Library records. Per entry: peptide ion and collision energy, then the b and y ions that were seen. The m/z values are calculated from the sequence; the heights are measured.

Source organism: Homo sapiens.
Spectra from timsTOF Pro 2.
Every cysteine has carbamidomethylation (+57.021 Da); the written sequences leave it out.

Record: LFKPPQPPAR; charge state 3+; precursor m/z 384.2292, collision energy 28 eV
333.190	11	y6++
343.209	55	y3+
440.262	68	y4+
486.307	11	b4+
568.320	25	y5+
665.373	100	y6+
762.426	94	y7+

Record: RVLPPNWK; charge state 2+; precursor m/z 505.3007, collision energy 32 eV
369.261	100	b3+
447.235	38	y3+
641.341	11	y5+
677.409	34	b6+
863.489	21	b7+

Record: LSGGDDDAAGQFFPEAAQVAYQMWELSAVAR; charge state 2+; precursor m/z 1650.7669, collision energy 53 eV
616.378	100	y6+
931.500	25	y8+
1190.599	20	y10+
1424.699	22	y12+
1651.826	45	y14+

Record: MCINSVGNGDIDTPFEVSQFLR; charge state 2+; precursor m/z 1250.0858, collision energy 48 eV
288.203	42	y2+
292.078	40	b2+
606.237	23	b5+
650.362	90	y5+
705.306	48	b6+
749.430	46	y6+
1122.594	23	y9+
1161.503	40	b11+
1223.642	23	y10+
1276.530	46	b12+
1377.577	23	b13+
1451.753	27	y12+
1566.780	42	y13+
1623.801	100	y14+

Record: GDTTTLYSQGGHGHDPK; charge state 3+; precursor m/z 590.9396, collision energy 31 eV
244.166	10	y2+
466.720	64	y9++
496.251	12	y4+
553.273	11	y5+
591.768	98	y11++
648.310	25	y12++
690.332	40	y6+
747.353	34	y7+
749.358	100	y14++
804.375	38	y8+
932.433	39	y9+
1019.465	64	y10+

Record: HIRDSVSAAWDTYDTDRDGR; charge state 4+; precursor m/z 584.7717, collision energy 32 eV
232.140	100	y2+
347.167	28	y3+
360.175	52	y6++
398.209	51	b7++
433.728	66	b8++
469.246	90	b9++
522.278	16	b4+
549.744	63	y9++
607.258	16	y10++
619.799	38	b11++
700.297	74	y11++
866.448	14	b8+